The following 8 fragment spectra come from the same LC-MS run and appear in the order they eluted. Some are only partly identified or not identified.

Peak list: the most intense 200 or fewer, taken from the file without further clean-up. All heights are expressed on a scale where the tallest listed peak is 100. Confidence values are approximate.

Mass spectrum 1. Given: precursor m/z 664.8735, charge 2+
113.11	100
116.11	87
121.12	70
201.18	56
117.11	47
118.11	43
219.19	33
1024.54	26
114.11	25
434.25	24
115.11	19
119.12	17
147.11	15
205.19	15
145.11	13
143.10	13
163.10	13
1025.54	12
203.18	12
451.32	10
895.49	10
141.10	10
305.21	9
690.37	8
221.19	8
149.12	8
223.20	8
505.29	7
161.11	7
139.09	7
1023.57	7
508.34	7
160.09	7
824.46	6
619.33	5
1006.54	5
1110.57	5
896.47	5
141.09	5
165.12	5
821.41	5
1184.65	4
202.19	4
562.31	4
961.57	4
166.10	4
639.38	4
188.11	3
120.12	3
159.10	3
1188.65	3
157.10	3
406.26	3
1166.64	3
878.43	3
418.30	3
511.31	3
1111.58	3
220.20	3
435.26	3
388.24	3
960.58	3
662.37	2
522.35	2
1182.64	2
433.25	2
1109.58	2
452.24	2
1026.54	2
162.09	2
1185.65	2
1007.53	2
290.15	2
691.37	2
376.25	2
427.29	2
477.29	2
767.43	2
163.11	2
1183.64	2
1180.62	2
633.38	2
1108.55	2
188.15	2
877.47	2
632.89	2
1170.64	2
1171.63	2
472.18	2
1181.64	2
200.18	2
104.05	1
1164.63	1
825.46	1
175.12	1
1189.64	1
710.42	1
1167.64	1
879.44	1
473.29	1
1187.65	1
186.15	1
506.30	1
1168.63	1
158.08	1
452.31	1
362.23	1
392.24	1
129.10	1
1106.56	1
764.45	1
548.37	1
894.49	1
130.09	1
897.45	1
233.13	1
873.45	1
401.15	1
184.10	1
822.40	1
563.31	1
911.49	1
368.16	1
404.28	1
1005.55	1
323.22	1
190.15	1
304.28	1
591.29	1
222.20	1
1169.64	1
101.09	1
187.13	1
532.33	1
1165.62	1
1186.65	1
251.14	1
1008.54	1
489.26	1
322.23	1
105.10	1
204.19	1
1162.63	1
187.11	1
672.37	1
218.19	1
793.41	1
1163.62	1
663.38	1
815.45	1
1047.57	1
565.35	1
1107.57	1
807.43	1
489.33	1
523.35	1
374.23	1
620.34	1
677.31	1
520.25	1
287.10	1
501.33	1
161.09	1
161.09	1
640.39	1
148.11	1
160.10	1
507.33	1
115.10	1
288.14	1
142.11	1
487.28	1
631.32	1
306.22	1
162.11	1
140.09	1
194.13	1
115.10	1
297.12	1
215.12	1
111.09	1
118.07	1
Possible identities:
  (itraq8)-EAGGAMGK(itraq8), probability 0.99
Elemental formula: C42[13C]14H97N15[15N]2O17S
Backbone bonds with an ion: 7 of 7
Protein match: ATPase inhibitor, mitochondrial (A0A3Q1F6F6)
Protein positions: 43-50
Peak annotations: 451.32 is y1 +K(itraq8); 508.34 is y2 +G; 639.38 is y3 +M; 710.42 is y4 +A; 767.43 is y5 +G; 824.46 is y6 +G; 895.49 is y7 +A; 434.25 is b1 +(itraq8)-E; 505.29 is b2 +A; 562.31 is b3 +G; 619.33 is b4 +G; 690.37 is b5 +A; 821.41 is b6 +M; 878.43 is b7 +G; 807.43 is y6-17; 487.28 is b2-18; 672.37 is b5-18; 406.26 is a1; 477.29 is a2; 662.37 is a5; 793.41 is a6; 104.05 is immonium M; 305.21 is tag ion; 113.11 is reporter ion; 114.11 is reporter ion; 115.10 is reporter ion; 115.11 is reporter ion; 116.11 is reporter ion; 117.11 is reporter ion; 118.11 is reporter ion; 119.12 is reporter ion; 120.12 is reporter ion; 121.12 is reporter ion; 306.22 is tag ion 13C; 435.26 is b1 13C; 506.30 is b2 13C; 563.31 is b3 13C; 620.34 is b4 13C; 640.39 is y3 13C; 663.38 is a5 13C; 691.37 is b5 13C; 825.46 is y6 13C; 879.44 is b7 13C

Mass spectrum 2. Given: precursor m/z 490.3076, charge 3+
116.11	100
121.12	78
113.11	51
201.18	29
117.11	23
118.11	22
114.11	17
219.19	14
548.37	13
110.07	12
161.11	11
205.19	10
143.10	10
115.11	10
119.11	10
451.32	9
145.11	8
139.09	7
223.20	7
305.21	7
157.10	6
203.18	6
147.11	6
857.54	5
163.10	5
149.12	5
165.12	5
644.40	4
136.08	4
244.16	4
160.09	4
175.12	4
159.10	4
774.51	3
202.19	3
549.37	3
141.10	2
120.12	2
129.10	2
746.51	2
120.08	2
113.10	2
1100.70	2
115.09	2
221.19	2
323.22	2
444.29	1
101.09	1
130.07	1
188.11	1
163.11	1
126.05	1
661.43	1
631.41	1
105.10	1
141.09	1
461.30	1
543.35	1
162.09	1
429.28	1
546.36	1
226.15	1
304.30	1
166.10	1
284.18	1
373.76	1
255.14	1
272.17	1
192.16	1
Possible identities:
  (itraq8)-RVTIM(ox)PK(itraq8), probability 0.90
Elemental formula: C51[13C]14H117N17[15N]2O16S
Backbone bonds with an ion: 4 of 6
Peak annotations: 451.32 is y1 +K(itraq8); 548.37 is y2 +P; 661.43 is b3 +(itraq8)-RVT; 774.51 is b4 +I; 631.41 is y3-64; 543.35 is b2-17; 644.40 is b3-17; 113.11 is reporter ion; 114.11 is reporter ion; 115.11 is reporter ion; 116.11 is reporter ion; 117.11 is reporter ion; 118.11 is reporter ion; 119.11 is reporter ion; 120.12 is reporter ion; 121.12 is reporter ion; 549.37 is y2 13C

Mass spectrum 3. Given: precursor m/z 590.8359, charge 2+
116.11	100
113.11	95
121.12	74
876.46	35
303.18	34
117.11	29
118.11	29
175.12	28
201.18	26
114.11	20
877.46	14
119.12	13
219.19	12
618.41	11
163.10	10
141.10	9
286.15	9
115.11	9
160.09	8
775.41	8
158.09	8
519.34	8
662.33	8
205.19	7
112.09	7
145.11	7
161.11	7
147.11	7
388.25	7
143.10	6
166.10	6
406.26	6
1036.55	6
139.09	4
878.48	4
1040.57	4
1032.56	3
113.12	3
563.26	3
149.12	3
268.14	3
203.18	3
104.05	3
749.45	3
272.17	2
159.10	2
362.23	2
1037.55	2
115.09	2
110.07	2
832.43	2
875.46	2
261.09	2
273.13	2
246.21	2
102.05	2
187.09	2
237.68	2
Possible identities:
  (itraq8)-TLVMEQR, probability 0.99
Elemental formula: C43[13C]7H89N14[15N]O15S
Backbone bonds with an ion: 6 of 6
Protein match: SLC12A transporter C-terminal domain-containing protein (A0A3Q1EM63)
Protein positions: 33-39
Peak annotations: 175.12 is y1 +R; 303.18 is y2 +Q; 563.26 is y4 +ME; 662.33 is y5 +V; 775.41 is y6 +L; 406.26 is b1 +(itraq8)-T; 519.34 is b2 +L; 618.41 is b3 +V; 749.45 is b4 +M; 878.48 is b5 +E; 158.09 is y1-17; 286.15 is y2-17; 102.05 is immonium E; 104.05 is immonium M; 112.09 is immonium R-17; 113.11 is reporter ion; 113.12 is reporter ion; 114.11 is reporter ion; 115.11 is reporter ion; 116.11 is reporter ion; 117.11 is reporter ion; 118.11 is reporter ion; 119.12 is reporter ion; 121.12 is reporter ion

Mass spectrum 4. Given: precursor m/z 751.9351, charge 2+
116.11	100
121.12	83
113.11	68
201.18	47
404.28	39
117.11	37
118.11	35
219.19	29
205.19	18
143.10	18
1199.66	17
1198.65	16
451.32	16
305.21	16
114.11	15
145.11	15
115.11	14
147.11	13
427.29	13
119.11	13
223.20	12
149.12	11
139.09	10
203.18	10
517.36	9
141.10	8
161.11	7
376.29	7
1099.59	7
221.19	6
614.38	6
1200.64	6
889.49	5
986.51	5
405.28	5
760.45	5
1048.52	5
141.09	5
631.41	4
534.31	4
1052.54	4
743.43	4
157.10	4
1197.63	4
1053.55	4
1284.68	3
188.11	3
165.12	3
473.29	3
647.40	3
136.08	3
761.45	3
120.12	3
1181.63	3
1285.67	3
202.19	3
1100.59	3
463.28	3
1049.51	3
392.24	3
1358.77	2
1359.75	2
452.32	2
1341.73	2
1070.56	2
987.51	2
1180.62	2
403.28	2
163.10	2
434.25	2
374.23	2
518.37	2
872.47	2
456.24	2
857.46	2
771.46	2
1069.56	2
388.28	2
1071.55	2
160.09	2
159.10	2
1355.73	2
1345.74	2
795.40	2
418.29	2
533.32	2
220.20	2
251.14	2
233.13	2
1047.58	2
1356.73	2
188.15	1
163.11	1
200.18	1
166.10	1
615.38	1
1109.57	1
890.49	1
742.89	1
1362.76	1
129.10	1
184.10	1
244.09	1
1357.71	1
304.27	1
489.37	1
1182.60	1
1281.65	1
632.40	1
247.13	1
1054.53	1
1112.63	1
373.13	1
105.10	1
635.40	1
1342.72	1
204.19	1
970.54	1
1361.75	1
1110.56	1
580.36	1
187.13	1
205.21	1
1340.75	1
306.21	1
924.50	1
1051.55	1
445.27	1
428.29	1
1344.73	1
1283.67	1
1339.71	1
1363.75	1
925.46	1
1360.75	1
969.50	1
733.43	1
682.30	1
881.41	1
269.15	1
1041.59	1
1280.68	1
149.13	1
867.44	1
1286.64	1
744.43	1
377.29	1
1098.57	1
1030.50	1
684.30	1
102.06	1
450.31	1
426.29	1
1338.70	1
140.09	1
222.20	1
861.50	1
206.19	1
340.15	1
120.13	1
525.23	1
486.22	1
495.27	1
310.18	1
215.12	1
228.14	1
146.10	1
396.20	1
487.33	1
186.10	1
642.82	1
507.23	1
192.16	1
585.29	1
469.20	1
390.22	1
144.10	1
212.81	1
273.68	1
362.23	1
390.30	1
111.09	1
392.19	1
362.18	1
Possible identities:
  (itraq8)-VINEEYK(itraq8), probability 0.99
Elemental formula: C54[13C]14H111N15[15N]2O20
Backbone bonds with an ion: 6 of 6
Peak annotations: 451.32 is y1 +K(itraq8); 614.38 is y2 +Y; 743.43 is y3 +E; 872.47 is y4 +E; 986.51 is y5 +N; 1099.59 is y6 +I; 404.28 is b1 +(itraq8)-V; 517.36 is b2 +I; 631.41 is b3 +N; 760.45 is b4 +E; 889.49 is b5 +E; 1052.54 is b6 +Y; 376.29 is a1; 489.37 is a2; 373.13 is int(NEE); 486.22 is int(INEE); 102.06 is immonium E; 136.08 is immonium Y; 305.21 is tag ion; 113.11 is reporter ion; 114.11 is reporter ion; 115.11 is reporter ion; 116.11 is reporter ion; 117.11 is reporter ion; 118.11 is reporter ion; 119.11 is reporter ion; 120.12 is reporter ion; 121.12 is reporter ion; 306.21 is tag ion 13C; 377.29 is a1 13C; 405.28 is b1 13C; 452.32 is y1 13C; 518.37 is b2 13C; 615.38 is y2 13C; 744.43 is y3 13C; 761.45 is b4 13C; 890.49 is b5 13C; 987.51 is y5 13C; 1053.55 is b6 13C; 1100.59 is y6 13C

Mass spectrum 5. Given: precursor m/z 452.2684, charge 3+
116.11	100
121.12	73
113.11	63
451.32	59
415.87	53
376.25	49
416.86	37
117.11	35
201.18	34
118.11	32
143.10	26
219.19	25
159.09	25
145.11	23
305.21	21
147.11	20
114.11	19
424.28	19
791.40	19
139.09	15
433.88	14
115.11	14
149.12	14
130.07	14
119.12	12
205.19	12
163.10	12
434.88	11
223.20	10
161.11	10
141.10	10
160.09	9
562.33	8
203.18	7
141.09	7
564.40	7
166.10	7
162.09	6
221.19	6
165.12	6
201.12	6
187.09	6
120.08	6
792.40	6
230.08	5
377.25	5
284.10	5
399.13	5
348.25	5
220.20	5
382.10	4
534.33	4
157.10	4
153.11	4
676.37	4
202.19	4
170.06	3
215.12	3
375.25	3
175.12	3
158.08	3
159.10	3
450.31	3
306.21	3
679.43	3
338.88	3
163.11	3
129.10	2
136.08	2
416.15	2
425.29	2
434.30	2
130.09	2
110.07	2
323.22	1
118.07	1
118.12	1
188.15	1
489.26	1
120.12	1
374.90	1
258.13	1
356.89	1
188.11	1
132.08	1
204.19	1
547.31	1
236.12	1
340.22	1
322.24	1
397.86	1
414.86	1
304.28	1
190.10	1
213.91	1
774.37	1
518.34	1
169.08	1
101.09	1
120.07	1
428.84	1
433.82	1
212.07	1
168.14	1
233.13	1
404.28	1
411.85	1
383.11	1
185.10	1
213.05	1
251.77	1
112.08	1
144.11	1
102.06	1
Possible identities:
  (itraq8)-AGNEDLK(itraq8), probability 0.65
Peak annotations: 564.40 is y2 +LK(itraq8); 679.43 is y3 +D; 340.22 is y3^2; 376.25 is b1 +(itraq8)-A; 547.31 is b3 +GN; 676.37 is b4 +E; 791.40 is b5 +D; 434.30 is y1-17; 774.37 is b5-17; 348.25 is a1; 102.06 is immonium E; 305.21 is tag ion; 113.11 is reporter ion; 114.11 is reporter ion; 115.11 is reporter ion; 116.11 is reporter ion; 117.11 is reporter ion; 118.11 is reporter ion; 118.12 is reporter ion; 119.12 is reporter ion; 120.12 is reporter ion; 121.12 is reporter ion; 306.21 is tag ion 13C; 377.25 is b1 13C; 792.40 is b5 13C

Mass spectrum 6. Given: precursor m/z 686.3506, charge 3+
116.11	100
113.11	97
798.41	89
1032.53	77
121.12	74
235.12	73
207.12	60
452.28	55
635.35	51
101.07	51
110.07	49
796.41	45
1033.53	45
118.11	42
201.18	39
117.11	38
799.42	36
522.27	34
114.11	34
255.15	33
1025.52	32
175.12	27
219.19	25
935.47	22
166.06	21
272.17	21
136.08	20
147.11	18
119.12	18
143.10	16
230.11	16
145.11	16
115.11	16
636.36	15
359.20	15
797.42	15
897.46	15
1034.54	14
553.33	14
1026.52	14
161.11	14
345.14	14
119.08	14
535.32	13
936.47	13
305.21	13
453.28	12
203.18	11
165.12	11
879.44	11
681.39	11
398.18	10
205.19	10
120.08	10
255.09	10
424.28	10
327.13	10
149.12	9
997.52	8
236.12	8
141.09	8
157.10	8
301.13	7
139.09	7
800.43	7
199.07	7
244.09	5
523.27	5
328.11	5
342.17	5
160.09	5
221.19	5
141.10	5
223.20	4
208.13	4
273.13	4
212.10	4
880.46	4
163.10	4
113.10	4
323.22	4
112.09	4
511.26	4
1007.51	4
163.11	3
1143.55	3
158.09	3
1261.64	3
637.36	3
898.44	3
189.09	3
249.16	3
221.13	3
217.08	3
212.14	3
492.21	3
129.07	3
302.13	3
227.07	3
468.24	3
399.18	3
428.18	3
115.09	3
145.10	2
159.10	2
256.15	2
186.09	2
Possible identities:
  (itraq8)-FTQDTQPHYIYSPR, probability 0.99
Elemental formula: C87[13C]7H137N24[15N]O27
Backbone bonds with an ion: 13 of 13
Protein match: Cytoplasmic dynein 1 heavy chain 1 (A0A3Q1GM75)
Protein positions: 2774-2787
Peak annotations: 175.12 is y1 +R; 272.17 is y2 +P; 359.20 is y3 +S; 522.27 is y4 +Y; 635.35 is y5 +I; 798.41 is y6 +Y; 935.47 is y7 +H; 468.24 is y7^2; 1032.53 is y8 +P; 1261.64 is y10 +TQ; 452.28 is b1 +(itraq8)-F; 553.33 is b2 +T; 681.39 is b3 +Q; 796.41 is b4 +D; 897.46 is b5 +T; 1025.52 is b6 +Q; 158.09 is y1-17; 255.15 is y2-17; 342.17 is y3-17; 1143.55 is y9-17; 535.32 is b2-18; 1007.51 is b6-18; 424.28 is a1; 189.09 is int(DT-28); 199.07 is int(DT-18); 207.12 is int(PH-28); 212.10 is int(TQ-18); 217.08 is int(DT); 230.11 is int(TQ); 235.12 is int(PH); 244.09 is int(QD); 273.13 is int(HY-28); 301.13 is int(HY); 327.13 is int(TQD-18); 345.14 is int(TQD); 398.18 is int(PHY); 511.26 is int(PHYI); 101.07 is immonium Q; 110.07 is immonium H; 112.09 is immonium R-17; 136.08 is immonium Y; 305.21 is tag ion; 113.11 is reporter ion; 114.11 is reporter ion; 115.11 is reporter ion; 116.11 is reporter ion; 117.11 is reporter ion; 118.11 is reporter ion; 119.12 is reporter ion; 121.12 is reporter ion; 208.13 is int(PH-28) 13C; 236.12 is int(PH) 13C; 256.15 is y2-17 13C; 399.18 is int(PHY) 13C; 453.28 is b1 13C; 523.27 is y4 13C; 636.36 is y5 13C; 637.36 is y5 13C2; 797.42 is b4 13C; 799.42 is y6 13C; 936.47 is y7 13C; 1026.52 is b6 13C; 1033.53 is y8 13C; 1034.54 is y8 13C2

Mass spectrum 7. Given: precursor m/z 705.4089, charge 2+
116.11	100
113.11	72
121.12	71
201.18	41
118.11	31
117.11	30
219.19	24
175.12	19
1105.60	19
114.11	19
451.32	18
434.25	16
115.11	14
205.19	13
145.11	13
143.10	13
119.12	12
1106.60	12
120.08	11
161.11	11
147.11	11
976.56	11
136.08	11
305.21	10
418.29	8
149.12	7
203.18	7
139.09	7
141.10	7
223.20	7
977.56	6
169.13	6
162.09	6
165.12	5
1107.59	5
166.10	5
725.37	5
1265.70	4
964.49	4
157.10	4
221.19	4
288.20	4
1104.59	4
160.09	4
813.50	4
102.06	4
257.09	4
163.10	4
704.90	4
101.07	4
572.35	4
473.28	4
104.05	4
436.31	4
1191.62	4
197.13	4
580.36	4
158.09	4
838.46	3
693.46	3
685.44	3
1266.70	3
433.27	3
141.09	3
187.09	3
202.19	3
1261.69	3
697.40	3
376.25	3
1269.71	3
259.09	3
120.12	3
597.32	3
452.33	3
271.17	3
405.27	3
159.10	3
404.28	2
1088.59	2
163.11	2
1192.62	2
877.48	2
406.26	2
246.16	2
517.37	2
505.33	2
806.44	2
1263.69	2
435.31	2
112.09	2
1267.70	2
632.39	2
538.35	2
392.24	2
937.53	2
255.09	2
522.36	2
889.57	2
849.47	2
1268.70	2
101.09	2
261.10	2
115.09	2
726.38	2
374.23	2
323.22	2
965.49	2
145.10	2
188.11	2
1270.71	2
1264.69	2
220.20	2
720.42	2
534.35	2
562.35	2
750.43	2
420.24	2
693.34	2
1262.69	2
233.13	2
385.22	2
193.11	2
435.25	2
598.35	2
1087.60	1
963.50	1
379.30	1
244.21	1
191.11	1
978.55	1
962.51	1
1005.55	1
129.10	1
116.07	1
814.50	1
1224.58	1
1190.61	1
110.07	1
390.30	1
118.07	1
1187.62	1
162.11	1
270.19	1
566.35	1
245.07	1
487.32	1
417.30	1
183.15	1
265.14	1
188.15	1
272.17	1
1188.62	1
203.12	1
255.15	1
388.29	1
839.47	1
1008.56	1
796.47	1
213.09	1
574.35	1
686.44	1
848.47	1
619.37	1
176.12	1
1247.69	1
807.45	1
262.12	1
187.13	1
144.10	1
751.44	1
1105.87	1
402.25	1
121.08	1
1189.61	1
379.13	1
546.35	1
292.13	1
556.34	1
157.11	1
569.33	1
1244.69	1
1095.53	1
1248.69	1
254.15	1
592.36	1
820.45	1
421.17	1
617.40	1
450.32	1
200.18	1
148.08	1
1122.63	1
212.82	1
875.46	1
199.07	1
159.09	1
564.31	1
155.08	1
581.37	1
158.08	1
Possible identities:
  (itraq8)-EYQLVANLR, probability 0.99
Elemental formula: C56[13C]7H104N17[15N]O18
Backbone bonds with an ion: 8 of 8
Peak annotations: 175.12 is y1 +R; 288.20 is y2 +L; 402.25 is y3 +N; 473.28 is y4 +A; 572.35 is y5 +V; 685.44 is y6 +L; 813.50 is y7 +Q; 976.56 is y8 +Y; 434.25 is b1 +(itraq8)-E; 597.32 is b2 +Y; 725.37 is b3 +Q; 838.46 is b4 +L; 937.53 is b5 +V; 1008.56 is b6 +A; 157.11 is y1-18; 158.09 is y1-17; 270.19 is y2-18; 271.17 is y2-17; 385.22 is y3-17; 796.47 is y7-17; 820.45 is b4-18; 1104.59 is b7-18; 406.26 is a1; 569.33 is a2; 101.07 is immonium Q; 102.06 is immonium E; 112.09 is immonium R-17; 136.08 is immonium Y; 305.21 is tag ion; 113.11 is reporter ion; 114.11 is reporter ion; 115.11 is reporter ion; 116.11 is reporter ion; 117.11 is reporter ion; 118.11 is reporter ion; 119.12 is reporter ion; 120.12 is reporter ion; 121.12 is reporter ion; 176.12 is y1 13C; 435.25 is b1 13C; 686.44 is y6 13C; 814.50 is y7 13C; 839.47 is b4 13C; 977.56 is y8 13C

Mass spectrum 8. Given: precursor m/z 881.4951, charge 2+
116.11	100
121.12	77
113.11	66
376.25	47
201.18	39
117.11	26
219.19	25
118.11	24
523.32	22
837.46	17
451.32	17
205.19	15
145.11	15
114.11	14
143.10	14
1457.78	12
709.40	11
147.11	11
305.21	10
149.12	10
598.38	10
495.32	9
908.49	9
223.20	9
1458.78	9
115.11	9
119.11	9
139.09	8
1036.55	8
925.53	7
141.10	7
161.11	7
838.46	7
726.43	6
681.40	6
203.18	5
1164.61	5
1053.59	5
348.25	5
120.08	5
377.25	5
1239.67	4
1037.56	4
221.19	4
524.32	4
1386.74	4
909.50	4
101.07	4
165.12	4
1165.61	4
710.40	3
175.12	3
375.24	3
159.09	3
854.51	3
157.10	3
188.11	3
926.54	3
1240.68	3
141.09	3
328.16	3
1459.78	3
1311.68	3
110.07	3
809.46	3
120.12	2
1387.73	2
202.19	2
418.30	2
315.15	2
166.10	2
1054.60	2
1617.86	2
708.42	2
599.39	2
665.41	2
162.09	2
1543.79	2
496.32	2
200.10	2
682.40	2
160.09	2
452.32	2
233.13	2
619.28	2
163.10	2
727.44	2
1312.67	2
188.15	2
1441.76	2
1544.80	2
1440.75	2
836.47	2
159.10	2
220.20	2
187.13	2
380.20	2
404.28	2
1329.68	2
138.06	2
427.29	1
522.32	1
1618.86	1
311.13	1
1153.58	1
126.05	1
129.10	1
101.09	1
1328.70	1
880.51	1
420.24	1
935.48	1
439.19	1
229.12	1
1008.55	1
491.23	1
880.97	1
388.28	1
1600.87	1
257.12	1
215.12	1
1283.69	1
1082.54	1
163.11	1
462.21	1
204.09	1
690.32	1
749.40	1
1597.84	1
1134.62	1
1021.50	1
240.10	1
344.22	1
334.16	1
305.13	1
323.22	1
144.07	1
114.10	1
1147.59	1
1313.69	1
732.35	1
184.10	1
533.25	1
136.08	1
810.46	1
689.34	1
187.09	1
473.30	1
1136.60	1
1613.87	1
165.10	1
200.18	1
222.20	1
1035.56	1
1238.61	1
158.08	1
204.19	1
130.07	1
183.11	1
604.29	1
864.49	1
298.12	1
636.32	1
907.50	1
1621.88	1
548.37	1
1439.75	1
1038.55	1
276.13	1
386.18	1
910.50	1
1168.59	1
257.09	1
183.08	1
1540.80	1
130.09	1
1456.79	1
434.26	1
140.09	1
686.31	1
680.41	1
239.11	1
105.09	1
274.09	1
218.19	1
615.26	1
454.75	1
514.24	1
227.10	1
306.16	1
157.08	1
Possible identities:
  (itraq8)-AFWQAQQFK(itraq8), probability 0.99
Elemental formula: C70[13C]14H124N20[15N]2O19
Backbone bonds with an ion: 8 of 8
Protein match: Transketolase (A0A3Q1FBG6)
Protein positions: 227-235
Peak annotations: 451.32 is y1 +K(itraq8); 598.38 is y2 +F; 726.43 is y3 +Q; 854.51 is y4 +Q; 925.53 is y5 +A; 1053.59 is y6 +Q; 1239.67 is y7 +W; 1386.74 is y8 +F; 376.25 is b1 +(itraq8)-A; 523.32 is b2 +F; 709.40 is b3 +W; 837.46 is b4 +Q; 908.49 is b5 +A; 1036.55 is b6 +Q; 1164.61 is b7 +Q; 1311.68 is b8 +F; 454.75 is y5-17^2; 1147.59 is b7-17; 348.25 is a1; 495.32 is a2; 681.40 is a3; 809.46 is a4; 1008.55 is a6; 1283.69 is a8; 200.10 is int(QA); 257.12 is int(QQ); 276.13 is int(QF); 306.16 is int(FW-28); 315.15 is int(WQ); 328.16 is int(QAQ); 334.16 is int(FW); 386.18 is int(WQA); 462.21 is int(FWQ); 533.25 is int(FWQA); 101.07 is immonium Q; 159.09 is immonium W; 305.21 is tag ion; 113.11 is reporter ion; 114.10 is reporter ion; 114.11 is reporter ion; 115.11 is reporter ion; 116.11 is reporter ion; 117.11 is reporter ion; 118.11 is reporter ion; 119.11 is reporter ion; 120.12 is reporter ion; 121.12 is reporter ion; 377.25 is b1 13C; 452.32 is y1 13C; 496.32 is a2 13C; 524.32 is b2 13C; 599.39 is y2 13C; 682.40 is a3 13C; 710.40 is b3 13C; 727.44 is y3 13C; 810.46 is a4 13C; 838.46 is b4 13C; 909.50 is b5 13C; 910.50 is b5 13C2; 926.54 is y5 13C; 1037.56 is b6 13C; 1054.60 is y6 13C; 1165.61 is b7 13C; 1387.73 is y8 13C

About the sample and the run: Material from Acanthochromis polyacanthus was analysed. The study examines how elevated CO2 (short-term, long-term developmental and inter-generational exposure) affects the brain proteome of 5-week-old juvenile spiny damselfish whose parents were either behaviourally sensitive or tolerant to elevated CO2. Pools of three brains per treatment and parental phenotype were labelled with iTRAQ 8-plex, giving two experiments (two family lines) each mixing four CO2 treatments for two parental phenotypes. Whole brain proteins from AllPrep flow-through, acetone precipitated, urea lysis, trypsin digestion, Sep-Pak desalting, iTRAQ 8-plex labelling of pooled samples, SCX fractionation into 15 fractions, nanoLC-MS/MS on Q Exactive HF, positive mode, top-10 HCD, three technical replicates. Conditions of this sample: material: whole brain; time: juvenile, 5 weeks old; extract: protein, tryptic peptides, SCX fractionated; mixed channels: control and elevated CO2 (short-term, long-term, inter-generational) for sensitive and tolerant parental phenotypes. Enzyme: trypsin. Note that the instrument was Q Exactive HF.